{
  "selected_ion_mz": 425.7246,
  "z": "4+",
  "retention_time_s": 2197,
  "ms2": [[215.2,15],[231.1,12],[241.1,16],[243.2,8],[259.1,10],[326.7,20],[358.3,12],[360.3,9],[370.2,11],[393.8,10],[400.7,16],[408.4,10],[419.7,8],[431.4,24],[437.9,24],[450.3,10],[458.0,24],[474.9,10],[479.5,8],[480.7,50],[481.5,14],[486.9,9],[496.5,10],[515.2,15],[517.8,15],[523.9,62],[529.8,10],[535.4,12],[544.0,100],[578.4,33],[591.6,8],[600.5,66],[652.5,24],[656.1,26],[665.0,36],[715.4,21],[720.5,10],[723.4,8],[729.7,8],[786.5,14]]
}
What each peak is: 360.3 (y3); 431.4 (y4); 578.4 (y5); 715.4 (y6); 358.3 (y6++); 544.0 (y10++); 600.5 (y11++); 665.0 (y12++); 729.7 (y13++); 243.2 (b2); 215.2 (a2); 393.8 (b7++ or y7++); 458.0 (y8++ or b8++); 786.5 (y7 or b7)
Likeliest peptide: IEEELGDKAHFAGRK 0.99
PTMs: none
Calculated monoisotopic mass: 1698.8689 Da
Share of listed intensity explained: 47%
Bonds covered: 8 of 14
Source protein: Beta-enolase (ENO3, A0ABM5EJR9)
Location: 413-427
Species: Pogona vitticeps
Neutral mass: 1698.869 Da

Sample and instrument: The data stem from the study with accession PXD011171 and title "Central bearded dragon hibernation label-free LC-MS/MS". Species sampled: Pogona vitticeps. Digest: trypsin. The instrument used was Orbitrap Fusion Lumos. MS2 resolution: low (0.5 m/z tolerance).